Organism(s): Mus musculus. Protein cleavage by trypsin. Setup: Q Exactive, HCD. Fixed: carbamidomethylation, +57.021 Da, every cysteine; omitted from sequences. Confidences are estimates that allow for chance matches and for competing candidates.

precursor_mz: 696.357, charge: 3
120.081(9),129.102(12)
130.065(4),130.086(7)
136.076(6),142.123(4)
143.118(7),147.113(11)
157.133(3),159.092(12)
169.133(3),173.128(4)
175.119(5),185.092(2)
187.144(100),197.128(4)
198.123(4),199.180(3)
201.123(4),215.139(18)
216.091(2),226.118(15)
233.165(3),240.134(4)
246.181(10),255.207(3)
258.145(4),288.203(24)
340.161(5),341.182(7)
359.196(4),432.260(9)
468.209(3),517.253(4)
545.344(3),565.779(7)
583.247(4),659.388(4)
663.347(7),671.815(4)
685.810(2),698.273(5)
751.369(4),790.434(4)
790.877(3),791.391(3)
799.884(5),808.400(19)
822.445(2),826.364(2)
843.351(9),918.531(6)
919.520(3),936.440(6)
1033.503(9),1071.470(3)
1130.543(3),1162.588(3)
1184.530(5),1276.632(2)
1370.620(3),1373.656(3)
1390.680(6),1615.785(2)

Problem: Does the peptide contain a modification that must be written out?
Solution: No, none to report.

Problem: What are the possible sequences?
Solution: TLSGLPQNNEDKMNLWVK
Assignment confidence: 99%

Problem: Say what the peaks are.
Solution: 147.113 is y1, 246.181 is y2, 432.260 is y3, 545.344 is y4, 659.388 is y5, 790.434 is y6, 918.531 is y7, 1162.588 is y9, 1276.632 is y10, 1390.680 is y11, 1615.785 is y13, 808.400 is y13^2, 215.139 is b2, 359.196 is b4, 129.102 is y1-H2O, 130.086 is y1-NH3, 1373.656 is y11-NH3, 799.884 is y13-NH3^2, 197.128 is b2-H2O, 341.182 is b4-H2O, 187.144 is a2, 173.128 is LS-CO internal, 198.123 is PQ-CO internal, 201.123 is LS internal, 226.118 is PQ internal, 240.134 is LSG-H2O internal, 258.145 is LSG internal, 340.161 is PQN internal, 583.247 is PQNNE internal, 698.273 is PQNNED internal, 159.092 is W immonium

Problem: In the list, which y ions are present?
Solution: y1, y2, y3, y4, y5, y6, y7, y9, y10, y11 and y13.

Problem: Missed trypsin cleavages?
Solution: 1 missed: after K12.

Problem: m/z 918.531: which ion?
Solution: The peak at m/z 918.531 is assigned to y7, which represents the last 7 residues (KMNLWVK), charge 1+.